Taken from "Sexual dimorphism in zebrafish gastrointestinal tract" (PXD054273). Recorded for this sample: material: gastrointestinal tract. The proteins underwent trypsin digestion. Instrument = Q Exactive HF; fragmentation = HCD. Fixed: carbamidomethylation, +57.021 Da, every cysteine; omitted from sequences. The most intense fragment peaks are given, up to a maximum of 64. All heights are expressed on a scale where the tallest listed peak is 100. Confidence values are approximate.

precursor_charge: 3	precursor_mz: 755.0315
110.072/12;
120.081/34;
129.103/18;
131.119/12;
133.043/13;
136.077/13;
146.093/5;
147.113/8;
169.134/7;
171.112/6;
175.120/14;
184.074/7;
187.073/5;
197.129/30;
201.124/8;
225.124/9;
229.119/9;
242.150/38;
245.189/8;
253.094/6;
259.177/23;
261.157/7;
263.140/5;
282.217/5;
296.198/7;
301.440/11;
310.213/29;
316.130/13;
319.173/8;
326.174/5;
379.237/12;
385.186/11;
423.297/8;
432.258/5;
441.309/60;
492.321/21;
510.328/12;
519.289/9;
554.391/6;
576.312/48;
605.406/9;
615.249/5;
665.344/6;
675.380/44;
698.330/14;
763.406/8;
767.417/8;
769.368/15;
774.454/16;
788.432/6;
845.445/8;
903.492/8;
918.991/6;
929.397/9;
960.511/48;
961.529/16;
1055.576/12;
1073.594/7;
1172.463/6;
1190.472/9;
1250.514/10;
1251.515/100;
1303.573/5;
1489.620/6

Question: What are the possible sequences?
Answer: HDFLGQACCTLGEVVGSLGSR
Conf.: 90%

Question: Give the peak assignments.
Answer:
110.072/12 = H immonium;
120.081/34 = F immonium;
129.103/18 = n/a;
131.119/12 = n/a;
133.043/13 = C(cam) immonium;
136.077/13 = n/a;
146.093/5 = n/a;
147.113/8 = n/a;
169.134/7 = n/a;
171.112/6 = n/a;
175.120/14 = y1;
184.074/7 = n/a;
187.073/5 = n/a;
197.129/30 = n/a;
201.124/8 = n/a;
225.124/9 = n/a;
229.119/9 = n/a;
242.150/38 = n/a;
245.189/8 = n/a;
253.094/6 = b2;
259.177/23 = n/a;
261.157/7 = n/a;
263.140/5 = n/a;
282.217/5 = n/a;
296.198/7 = n/a;
301.440/11 = n/a;
310.213/29 = n/a;
316.130/13 = n/a;
319.173/8 = y3;
326.174/5 = n/a;
379.237/12 = n/a;
385.186/11 = b7^2;
423.297/8 = n/a;
432.258/5 = y4;
441.309/60 = n/a;
492.321/21 = n/a;
510.328/12 = n/a;
519.289/9 = y5;
554.391/6 = n/a;
576.312/48 = y6;
605.406/9 = n/a;
615.249/5 = n/a;
665.344/6 = n/a;
675.380/44 = y7;
698.330/14 = b6;
763.406/8 = n/a;
767.417/8 = n/a;
769.368/15 = b7;
774.454/16 = y8;
788.432/6 = n/a;
845.445/8 = n/a;
903.492/8 = y9;
918.991/6 = n/a;
929.397/9 = b8;
960.511/48 = y10;
961.529/16 = n/a;
1055.576/12 = n/a;
1073.594/7 = y11;
1172.463/6 = b10-H2O;
1190.472/9 = b10;
1250.514/10 = n/a;
1251.515/100 = n/a;
1303.573/5 = n/a;
1489.620/6 = b13

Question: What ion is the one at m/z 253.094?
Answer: m/z 253.094 is identified as b2, representing the first 2 residues (HD), charge 1+.

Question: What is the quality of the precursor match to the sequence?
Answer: Theory gives m/z 755.0247; the error is then +9.1 ppm.

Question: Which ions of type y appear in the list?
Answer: y1, y3, y4, y5, y6, y7, y8, y9, y10 and y11.

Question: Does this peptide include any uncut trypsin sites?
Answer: It has none.